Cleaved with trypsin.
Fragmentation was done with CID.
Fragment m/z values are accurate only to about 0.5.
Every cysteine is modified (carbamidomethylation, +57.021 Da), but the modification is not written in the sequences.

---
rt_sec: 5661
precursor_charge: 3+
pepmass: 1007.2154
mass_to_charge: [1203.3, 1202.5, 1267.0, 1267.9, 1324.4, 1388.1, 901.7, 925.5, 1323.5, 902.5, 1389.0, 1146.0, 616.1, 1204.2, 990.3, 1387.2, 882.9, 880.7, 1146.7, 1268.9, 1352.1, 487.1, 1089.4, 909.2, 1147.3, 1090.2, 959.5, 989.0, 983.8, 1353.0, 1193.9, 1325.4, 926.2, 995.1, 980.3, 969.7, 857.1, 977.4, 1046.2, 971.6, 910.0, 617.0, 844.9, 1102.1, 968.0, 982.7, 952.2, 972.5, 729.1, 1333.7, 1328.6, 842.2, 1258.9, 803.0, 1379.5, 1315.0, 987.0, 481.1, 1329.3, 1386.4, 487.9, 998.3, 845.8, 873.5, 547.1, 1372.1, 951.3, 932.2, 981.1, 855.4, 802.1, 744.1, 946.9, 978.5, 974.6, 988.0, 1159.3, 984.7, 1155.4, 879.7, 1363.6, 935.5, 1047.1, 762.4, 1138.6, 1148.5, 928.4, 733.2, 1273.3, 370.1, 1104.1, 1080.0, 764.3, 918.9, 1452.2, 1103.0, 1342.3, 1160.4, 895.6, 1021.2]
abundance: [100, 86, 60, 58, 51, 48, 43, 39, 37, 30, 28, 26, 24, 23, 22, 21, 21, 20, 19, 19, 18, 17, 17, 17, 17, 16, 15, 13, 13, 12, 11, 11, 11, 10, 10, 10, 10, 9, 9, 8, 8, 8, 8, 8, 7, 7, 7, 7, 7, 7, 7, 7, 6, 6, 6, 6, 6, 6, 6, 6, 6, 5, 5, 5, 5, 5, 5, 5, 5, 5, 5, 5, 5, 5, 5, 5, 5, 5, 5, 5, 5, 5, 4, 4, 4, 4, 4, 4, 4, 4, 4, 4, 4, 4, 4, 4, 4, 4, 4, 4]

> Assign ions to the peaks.
487.1: y5 | 882.9: y17(2+) | 959.5: y19(2+) +GP | 1203.3: y23(2+) | 857.1: b17(2+) | 982.7: b19(2+) +NH | 1089.4: b21(2+) +TL | 1146.0: b22(2+) +L | 1202.5: b23(2+) +L | 1267.0: b24(2+) +E | 1323.5: b25(2+) +L | 1352.1: b26(2+) +G | 1388.1: b27(2+) +A | 1193.9: y11 or b23-H2O(2+) | 487.9: y5 M+1

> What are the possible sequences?
YISPGPIQFVGPTANAVNHTLLLELGAQV, probability 99%

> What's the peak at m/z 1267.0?
Peak m/z 1267.0 -> b24(2+): the first 24 residues (YISPGPIQFVGPTANAVNHTLLLE), charge 2+.

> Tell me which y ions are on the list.
y5, y17, y19 and y23.